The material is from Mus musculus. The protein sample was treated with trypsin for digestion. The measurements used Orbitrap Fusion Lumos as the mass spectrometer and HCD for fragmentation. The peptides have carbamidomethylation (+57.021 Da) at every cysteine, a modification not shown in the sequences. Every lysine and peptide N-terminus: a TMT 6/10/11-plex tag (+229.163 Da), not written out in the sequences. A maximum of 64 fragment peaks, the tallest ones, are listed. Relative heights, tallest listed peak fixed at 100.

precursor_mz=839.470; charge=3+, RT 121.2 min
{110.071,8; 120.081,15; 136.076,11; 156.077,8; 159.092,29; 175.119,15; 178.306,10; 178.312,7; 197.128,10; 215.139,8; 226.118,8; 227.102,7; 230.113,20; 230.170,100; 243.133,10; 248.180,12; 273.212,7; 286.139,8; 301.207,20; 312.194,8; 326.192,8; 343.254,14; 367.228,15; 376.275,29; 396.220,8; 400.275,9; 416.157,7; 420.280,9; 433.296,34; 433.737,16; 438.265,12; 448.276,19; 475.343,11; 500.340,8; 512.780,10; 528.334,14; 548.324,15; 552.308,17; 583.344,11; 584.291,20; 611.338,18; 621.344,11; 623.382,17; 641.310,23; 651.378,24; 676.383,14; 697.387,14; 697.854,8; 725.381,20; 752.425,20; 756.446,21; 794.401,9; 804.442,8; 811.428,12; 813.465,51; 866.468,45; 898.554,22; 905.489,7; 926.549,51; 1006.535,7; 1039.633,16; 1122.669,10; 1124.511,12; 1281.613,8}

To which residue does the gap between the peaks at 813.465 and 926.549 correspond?
A residue mass of 113.084, that of leucine or isoleucine (L/I), matches the observed gap of 113.084.

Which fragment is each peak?
230.170  intact tag
813.465  b6
926.549  b7
433.296  y2
376.275  y1
898.554  a7
756.446  b5
1039.633  b8
548.324  y3
528.334  b3
676.383  y4
343.254  b1
1122.669  b9-H2O
400.275  b2
500.340  a3
286.139  IDG internal
804.442  y5
1006.535  y7
905.489  y6

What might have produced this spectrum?
IGQIDGLITQLETTQQDGK - secure, 99%